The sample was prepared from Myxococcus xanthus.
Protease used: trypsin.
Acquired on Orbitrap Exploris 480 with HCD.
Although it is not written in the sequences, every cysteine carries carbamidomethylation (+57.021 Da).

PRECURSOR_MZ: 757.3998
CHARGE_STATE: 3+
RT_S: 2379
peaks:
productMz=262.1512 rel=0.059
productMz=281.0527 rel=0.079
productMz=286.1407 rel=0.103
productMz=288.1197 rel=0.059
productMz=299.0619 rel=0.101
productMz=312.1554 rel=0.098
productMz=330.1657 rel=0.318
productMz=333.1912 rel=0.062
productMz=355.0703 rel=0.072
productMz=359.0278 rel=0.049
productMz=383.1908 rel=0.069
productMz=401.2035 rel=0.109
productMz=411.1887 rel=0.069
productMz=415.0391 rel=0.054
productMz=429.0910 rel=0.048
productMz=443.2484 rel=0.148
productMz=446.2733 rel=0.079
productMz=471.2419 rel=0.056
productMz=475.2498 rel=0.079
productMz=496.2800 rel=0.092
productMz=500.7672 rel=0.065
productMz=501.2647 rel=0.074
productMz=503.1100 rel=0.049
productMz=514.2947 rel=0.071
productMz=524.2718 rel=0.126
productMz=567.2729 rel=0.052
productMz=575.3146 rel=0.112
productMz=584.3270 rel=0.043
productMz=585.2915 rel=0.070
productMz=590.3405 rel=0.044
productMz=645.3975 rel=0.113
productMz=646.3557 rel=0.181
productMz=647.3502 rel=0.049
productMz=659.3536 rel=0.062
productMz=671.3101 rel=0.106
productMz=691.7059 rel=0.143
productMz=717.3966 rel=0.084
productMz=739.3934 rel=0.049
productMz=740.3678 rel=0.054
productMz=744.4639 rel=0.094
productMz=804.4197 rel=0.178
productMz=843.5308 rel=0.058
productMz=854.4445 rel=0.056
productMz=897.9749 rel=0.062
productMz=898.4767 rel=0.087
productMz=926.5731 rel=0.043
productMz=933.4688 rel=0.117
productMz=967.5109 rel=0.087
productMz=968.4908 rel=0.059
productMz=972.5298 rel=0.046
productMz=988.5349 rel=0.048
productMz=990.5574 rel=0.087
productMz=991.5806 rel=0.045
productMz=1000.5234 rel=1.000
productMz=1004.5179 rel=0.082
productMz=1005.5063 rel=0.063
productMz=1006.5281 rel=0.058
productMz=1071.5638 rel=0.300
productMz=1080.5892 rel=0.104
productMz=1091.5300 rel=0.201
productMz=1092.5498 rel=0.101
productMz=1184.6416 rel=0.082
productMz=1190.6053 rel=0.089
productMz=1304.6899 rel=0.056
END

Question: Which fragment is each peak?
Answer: 262.1512 y2, 286.1407 b3, 288.1197 int SAE, 333.1912 y3, 401.2035 int ELAS, 446.2733 y4, 567.2729 b6-H2O, 575.3146 y5, 585.2915 b6, 646.3557 y6, 717.3966 y7, 804.4197 y8, 933.4688 y9, 967.5109 b10, 1004.5179 y10, 1080.5892 b11, 1091.5300 y11, 1190.6053 y12

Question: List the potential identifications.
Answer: EGVLGEPATLLVSAESAAELASR (almost certain)

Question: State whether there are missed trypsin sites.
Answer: None.